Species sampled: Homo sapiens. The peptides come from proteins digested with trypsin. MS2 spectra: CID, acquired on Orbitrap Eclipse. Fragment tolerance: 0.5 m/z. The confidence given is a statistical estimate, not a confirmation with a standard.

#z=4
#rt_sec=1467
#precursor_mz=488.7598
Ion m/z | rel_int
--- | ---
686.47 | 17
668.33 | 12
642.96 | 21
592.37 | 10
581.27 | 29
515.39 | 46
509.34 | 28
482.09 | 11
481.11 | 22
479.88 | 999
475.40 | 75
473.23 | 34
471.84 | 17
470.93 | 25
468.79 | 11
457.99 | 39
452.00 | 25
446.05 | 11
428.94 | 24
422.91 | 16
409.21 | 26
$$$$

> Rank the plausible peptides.
- VAHSDK[TMTpro]PGSTSTASFR - confident, 99%

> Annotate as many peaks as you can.
y3 = 409.21, y4 = 479.88, y5 = 581.27, b10^2 = 642.96

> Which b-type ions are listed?
b10.